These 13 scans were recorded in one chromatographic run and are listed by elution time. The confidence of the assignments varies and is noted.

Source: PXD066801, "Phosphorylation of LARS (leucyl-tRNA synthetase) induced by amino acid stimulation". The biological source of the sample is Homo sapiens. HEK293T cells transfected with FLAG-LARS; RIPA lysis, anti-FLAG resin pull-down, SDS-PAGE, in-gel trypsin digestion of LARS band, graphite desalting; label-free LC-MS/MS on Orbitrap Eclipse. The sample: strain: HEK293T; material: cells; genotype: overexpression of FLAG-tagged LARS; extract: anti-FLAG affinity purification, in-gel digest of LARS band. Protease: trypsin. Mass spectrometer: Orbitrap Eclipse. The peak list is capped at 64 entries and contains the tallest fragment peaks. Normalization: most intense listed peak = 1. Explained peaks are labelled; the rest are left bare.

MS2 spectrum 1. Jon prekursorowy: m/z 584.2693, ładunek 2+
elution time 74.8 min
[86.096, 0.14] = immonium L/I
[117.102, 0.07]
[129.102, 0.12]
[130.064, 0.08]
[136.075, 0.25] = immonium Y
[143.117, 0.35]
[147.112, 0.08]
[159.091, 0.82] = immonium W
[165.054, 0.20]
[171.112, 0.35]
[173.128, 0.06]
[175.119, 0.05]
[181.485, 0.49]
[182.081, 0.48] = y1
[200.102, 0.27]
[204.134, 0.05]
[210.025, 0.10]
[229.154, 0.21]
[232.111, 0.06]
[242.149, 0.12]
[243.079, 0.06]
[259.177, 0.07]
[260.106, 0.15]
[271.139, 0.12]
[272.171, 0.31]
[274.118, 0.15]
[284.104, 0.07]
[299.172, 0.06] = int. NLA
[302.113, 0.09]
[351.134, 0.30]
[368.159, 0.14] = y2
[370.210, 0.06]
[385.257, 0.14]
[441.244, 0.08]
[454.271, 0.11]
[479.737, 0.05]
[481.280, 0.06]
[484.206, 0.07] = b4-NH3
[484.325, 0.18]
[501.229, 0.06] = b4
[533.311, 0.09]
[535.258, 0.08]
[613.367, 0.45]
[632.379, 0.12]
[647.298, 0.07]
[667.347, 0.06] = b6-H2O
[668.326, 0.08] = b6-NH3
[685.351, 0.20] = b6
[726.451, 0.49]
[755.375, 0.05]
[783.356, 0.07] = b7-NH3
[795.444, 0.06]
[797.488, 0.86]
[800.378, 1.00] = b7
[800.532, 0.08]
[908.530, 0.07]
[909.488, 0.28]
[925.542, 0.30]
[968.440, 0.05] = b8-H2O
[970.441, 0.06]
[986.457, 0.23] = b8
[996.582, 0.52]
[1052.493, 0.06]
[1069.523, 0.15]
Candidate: KEENLADWY, probability 98%

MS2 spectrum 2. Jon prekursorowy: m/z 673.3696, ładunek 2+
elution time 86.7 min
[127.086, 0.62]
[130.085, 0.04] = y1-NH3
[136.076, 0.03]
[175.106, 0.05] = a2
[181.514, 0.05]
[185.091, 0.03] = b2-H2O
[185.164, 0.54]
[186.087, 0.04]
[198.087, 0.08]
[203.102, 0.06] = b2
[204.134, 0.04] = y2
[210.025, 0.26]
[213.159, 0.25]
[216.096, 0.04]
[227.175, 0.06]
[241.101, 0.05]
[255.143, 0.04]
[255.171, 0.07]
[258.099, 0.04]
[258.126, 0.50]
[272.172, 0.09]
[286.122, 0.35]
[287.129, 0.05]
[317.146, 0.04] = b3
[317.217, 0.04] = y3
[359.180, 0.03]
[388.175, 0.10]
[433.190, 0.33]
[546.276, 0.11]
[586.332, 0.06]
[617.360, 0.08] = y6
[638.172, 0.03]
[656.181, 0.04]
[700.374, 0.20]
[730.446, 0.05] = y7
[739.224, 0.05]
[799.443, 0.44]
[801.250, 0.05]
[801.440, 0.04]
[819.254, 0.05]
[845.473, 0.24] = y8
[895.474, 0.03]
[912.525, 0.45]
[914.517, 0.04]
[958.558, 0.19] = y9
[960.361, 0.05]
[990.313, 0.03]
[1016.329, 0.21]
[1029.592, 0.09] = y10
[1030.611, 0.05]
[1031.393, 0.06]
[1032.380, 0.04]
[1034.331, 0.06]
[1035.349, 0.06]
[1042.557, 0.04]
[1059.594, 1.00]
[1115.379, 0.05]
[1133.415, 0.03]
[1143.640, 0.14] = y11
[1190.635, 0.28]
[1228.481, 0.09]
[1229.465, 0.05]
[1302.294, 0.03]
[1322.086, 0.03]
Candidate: TTNALDLNSVLGK, probability 90%

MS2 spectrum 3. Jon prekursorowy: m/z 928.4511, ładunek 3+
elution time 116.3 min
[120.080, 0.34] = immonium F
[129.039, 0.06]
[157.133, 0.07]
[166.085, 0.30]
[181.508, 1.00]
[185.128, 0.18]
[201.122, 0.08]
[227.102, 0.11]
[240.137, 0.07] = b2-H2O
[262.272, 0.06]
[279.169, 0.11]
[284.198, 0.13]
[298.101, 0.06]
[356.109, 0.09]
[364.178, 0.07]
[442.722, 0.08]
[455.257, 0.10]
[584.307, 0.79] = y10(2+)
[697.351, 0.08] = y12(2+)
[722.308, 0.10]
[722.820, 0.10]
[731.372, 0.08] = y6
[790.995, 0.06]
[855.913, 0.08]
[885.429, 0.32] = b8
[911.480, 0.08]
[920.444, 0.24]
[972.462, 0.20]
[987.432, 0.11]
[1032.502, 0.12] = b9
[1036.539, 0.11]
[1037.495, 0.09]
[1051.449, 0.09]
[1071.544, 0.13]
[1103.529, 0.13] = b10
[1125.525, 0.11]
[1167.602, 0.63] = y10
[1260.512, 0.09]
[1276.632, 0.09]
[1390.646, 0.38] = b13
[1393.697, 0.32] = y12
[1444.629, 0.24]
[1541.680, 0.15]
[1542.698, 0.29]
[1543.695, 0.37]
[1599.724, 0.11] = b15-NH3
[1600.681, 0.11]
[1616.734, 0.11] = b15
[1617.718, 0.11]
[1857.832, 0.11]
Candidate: KEIEDAAQFATADPEPPLEELGYHI, probability 90%

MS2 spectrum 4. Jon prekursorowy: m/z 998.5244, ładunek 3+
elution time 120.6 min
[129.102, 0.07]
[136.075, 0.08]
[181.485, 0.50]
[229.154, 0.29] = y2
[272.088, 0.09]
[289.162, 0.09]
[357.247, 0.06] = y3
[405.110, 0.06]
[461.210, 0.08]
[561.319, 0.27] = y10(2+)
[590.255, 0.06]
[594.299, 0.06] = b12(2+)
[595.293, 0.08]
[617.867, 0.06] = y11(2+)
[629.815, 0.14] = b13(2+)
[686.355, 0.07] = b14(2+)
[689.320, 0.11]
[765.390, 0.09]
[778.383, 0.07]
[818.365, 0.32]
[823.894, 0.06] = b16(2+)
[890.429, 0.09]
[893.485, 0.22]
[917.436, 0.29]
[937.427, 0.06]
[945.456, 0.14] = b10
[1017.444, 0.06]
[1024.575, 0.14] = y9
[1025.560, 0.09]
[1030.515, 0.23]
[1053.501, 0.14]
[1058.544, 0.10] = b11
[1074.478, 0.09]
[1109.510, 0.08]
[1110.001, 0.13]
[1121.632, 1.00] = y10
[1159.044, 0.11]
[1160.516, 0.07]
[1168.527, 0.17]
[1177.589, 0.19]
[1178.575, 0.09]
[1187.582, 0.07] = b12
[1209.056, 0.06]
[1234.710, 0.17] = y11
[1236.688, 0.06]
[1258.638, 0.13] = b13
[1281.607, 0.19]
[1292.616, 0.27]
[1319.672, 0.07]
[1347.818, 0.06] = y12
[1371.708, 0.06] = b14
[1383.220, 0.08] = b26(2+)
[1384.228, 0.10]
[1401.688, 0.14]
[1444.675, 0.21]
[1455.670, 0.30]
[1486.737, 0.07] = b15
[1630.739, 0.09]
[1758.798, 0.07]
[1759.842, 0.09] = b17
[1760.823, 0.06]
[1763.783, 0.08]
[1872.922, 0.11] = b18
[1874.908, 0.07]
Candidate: KDGNASGTTLLEALDC(cam)ILPPTRPTDKPL, probability 90%

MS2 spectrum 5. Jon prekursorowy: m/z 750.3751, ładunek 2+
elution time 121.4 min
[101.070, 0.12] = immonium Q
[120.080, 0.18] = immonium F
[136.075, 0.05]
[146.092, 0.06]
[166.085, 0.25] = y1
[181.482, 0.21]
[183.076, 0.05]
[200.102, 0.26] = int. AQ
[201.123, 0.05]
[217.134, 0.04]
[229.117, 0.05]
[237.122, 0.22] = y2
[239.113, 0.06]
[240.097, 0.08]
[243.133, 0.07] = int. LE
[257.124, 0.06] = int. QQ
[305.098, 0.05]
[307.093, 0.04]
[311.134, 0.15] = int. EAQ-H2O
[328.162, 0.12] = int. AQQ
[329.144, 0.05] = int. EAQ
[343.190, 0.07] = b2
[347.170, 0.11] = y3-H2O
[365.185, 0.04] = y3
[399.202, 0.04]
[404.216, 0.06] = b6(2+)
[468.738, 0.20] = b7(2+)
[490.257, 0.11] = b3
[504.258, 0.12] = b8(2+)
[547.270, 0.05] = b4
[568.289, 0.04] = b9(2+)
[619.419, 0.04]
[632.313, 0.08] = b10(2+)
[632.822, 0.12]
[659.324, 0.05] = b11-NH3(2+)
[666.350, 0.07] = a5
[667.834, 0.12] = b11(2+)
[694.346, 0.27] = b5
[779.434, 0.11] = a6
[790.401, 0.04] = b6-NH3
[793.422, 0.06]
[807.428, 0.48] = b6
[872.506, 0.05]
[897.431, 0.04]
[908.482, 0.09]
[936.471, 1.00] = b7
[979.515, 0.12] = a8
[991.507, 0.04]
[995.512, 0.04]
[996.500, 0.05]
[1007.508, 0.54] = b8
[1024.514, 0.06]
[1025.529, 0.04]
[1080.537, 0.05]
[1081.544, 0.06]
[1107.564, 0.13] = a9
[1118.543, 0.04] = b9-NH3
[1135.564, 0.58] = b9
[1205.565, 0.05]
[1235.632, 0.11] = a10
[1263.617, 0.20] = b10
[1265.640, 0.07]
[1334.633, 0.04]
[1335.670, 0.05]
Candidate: RWFGFLEAQQAF, probability 99%

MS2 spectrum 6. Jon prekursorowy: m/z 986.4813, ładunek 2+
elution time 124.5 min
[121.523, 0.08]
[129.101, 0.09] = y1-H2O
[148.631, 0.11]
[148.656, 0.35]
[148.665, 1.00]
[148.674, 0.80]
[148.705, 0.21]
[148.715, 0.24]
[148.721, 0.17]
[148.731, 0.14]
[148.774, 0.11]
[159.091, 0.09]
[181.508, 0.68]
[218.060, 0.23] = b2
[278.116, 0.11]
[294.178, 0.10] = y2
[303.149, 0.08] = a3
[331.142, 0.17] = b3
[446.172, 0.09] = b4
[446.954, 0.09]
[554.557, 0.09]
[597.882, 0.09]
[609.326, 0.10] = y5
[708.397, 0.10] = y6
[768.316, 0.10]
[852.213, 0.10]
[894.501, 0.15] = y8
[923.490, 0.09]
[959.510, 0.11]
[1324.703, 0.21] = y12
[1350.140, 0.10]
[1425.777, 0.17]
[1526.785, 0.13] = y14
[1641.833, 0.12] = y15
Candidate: C(cam)GLDTTSTELSVVESVFK, probability 90%

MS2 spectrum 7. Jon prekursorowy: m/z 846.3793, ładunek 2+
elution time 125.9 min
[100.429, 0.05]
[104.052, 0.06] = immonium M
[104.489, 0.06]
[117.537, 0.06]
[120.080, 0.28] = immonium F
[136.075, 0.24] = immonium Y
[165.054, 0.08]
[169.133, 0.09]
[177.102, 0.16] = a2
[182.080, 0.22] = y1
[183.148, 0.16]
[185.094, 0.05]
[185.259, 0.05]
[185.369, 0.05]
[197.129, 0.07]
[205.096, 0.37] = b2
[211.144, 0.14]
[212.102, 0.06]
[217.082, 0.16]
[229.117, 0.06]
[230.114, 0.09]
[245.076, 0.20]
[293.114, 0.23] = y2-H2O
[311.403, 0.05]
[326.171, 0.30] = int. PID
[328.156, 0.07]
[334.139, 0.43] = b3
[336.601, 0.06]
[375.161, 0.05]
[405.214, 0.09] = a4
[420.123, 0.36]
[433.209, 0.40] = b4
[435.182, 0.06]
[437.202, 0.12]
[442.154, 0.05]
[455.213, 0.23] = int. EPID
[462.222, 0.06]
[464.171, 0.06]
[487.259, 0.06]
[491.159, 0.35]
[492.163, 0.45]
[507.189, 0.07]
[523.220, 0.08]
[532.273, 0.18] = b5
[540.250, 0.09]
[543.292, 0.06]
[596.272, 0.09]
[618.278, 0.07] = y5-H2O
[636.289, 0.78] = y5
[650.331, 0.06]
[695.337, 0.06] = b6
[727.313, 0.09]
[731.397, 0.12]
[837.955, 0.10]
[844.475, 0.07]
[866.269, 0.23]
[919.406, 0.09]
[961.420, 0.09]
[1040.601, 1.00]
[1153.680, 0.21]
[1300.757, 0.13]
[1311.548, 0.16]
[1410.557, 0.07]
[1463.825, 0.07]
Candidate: GFEVVYMTEPIDEY, probability 99%

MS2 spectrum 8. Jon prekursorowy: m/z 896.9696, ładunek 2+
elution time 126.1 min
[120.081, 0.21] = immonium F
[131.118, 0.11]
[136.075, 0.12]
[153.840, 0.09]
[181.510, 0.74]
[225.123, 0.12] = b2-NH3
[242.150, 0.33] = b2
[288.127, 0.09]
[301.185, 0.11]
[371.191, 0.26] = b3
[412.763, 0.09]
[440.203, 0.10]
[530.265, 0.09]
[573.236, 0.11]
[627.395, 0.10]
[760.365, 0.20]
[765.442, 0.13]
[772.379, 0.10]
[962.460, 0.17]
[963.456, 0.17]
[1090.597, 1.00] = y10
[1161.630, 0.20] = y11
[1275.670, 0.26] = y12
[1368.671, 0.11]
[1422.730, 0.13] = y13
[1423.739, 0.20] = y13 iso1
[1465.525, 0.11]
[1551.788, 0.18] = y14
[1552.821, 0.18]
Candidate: LQEFNAPDIFMGVLAK, probability 90%

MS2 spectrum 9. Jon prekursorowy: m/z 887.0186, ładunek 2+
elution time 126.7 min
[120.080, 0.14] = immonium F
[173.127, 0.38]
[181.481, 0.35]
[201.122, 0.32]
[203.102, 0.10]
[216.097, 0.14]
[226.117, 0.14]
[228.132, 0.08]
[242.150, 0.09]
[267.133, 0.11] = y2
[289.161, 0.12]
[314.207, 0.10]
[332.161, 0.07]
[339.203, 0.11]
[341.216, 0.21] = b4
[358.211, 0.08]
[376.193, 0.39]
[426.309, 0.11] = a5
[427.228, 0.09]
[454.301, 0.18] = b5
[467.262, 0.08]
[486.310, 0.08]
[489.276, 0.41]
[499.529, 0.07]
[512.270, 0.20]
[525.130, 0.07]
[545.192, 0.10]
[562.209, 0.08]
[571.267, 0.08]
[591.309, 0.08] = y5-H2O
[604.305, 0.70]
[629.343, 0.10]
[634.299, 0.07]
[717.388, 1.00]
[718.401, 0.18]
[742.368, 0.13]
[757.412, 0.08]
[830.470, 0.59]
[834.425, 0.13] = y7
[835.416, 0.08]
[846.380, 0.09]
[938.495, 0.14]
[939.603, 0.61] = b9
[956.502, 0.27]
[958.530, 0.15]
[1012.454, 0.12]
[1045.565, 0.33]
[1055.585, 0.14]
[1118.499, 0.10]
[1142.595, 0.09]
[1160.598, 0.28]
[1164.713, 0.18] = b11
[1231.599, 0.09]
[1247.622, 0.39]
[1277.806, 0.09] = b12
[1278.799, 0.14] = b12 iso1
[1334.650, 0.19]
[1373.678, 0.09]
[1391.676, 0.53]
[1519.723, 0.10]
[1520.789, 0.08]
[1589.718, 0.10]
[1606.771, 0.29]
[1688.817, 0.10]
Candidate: VGIALKPFLPQLQTTF, probability 75%

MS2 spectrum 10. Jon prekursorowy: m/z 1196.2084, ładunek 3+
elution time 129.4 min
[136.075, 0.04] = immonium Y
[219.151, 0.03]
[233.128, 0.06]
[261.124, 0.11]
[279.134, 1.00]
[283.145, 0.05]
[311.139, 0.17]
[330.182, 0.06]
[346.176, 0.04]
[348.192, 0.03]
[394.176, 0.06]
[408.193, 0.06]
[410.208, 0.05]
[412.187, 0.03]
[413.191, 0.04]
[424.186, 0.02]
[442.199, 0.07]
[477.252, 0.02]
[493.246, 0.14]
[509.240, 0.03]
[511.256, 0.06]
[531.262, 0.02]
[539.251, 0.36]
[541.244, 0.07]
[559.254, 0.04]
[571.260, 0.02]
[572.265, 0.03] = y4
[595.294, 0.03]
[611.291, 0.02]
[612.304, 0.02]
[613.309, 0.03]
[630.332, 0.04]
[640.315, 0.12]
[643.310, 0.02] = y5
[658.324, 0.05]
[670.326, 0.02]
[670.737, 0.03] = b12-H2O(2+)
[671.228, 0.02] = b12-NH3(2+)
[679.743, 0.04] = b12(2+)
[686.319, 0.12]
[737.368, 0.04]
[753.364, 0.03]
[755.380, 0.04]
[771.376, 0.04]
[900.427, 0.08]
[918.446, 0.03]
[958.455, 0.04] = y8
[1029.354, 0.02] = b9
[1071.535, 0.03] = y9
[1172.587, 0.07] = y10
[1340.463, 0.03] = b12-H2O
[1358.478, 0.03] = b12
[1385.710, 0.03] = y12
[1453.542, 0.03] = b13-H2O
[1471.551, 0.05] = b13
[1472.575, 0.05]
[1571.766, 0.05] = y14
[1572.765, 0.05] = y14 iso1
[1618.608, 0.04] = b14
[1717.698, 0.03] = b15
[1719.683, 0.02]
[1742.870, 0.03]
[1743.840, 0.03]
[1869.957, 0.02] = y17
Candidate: HDSEQDN(deam)SDNNTIFVQGLGENVTIESVADYFK, probability 55% or HDSEQ(deam)DNSDNNTIFVQGLGENVTIESVADYFK, probability 15% or HDSEQDNSDN(deam)NTIFVQGLGENVTIESVADYFK, probability 10% or HDSEQDNSDNN(deam)TIFVQGLGENVTIESVADYFK, probability 5%
Too few site-determining ions to place the modification firmly.

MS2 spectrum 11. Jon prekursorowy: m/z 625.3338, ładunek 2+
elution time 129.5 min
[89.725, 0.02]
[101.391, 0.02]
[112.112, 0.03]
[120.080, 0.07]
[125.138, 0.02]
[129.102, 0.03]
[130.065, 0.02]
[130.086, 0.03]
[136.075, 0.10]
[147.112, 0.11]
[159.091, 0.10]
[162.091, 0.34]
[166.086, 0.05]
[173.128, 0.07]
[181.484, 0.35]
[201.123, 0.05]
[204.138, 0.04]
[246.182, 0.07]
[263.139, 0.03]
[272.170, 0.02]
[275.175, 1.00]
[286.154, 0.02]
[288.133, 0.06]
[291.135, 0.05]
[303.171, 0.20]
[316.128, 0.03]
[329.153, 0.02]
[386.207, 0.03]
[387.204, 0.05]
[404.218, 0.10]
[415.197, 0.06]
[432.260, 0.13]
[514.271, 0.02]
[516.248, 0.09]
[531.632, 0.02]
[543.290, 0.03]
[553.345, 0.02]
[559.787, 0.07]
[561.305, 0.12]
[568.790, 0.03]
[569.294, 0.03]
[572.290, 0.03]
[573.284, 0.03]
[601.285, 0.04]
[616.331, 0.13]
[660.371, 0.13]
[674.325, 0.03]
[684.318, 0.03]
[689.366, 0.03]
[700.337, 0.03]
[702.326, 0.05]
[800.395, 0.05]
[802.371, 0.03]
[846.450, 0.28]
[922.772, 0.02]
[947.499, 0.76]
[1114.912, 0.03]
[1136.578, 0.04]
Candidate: none found

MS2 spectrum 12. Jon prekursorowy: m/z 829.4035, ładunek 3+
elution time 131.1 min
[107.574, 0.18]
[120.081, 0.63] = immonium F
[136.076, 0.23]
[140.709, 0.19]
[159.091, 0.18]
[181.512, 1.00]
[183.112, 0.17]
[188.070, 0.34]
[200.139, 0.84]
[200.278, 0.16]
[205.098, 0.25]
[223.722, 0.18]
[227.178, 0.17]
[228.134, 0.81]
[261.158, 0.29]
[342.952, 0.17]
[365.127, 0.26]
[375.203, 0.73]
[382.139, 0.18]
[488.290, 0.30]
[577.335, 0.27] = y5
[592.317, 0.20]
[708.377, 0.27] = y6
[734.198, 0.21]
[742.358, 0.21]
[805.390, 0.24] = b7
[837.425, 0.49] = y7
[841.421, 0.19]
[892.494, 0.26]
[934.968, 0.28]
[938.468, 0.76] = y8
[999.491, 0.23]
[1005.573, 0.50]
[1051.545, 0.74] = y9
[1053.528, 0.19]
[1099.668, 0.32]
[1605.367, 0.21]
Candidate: GQFEMVIPTEDSVITEMTSTLR with an M+2 precursor, probability 85%

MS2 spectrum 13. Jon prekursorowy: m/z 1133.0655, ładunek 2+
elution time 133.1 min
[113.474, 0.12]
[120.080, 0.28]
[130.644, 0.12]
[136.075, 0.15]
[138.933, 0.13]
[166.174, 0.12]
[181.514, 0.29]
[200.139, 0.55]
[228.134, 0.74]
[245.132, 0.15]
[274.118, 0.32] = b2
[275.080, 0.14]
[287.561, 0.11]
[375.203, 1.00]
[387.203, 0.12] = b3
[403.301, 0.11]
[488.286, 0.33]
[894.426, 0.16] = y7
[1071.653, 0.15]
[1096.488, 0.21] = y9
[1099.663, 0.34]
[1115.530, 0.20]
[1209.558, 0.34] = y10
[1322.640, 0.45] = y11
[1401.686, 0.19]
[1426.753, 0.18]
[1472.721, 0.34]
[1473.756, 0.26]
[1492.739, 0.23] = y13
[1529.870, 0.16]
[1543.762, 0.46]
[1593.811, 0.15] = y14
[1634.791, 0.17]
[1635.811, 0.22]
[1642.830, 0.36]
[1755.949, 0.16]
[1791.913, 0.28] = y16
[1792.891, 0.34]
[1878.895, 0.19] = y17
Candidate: SWISPTTGIIISDLTMEMNR, probability 90%